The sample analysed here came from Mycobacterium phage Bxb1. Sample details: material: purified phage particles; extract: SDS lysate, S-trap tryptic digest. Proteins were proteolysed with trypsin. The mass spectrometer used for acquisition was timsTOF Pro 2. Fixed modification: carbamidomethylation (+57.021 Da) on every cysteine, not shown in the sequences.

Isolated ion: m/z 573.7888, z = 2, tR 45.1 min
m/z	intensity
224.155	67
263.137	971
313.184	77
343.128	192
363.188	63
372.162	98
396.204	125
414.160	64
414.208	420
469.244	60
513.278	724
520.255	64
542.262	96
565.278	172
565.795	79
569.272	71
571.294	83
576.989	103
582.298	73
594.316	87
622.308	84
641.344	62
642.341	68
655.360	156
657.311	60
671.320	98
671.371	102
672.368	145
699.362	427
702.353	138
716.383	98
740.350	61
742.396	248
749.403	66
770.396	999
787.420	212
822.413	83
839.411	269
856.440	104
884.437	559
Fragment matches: {"263.137": "y2 +PF", "414.208": "b3 +HIY", "513.278": "b4 +V", "699.362": "b5 +W", "770.396": "b6 +A", "884.437": "b7 +N", "396.204": "b3-H2O", "742.396": "a6", "856.440": "a7", "565.278": "prec-NH3²⁺", "372.162": "int. WAN", "520.255": "int. YVWA"}
Candidate sequences:
1. HIYVWANPF 98%
PTMs: none; Chemical formula: C58H75N13O12; Calculated mass: 1145.5658 Da; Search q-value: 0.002; Protein's organism: Mycobacterium phage; Precursor neutral mass: 1145.563 Da; Peptide ends: one end was not made by the enzyme; Stretches of unproven order: H1-Y3, P8-F9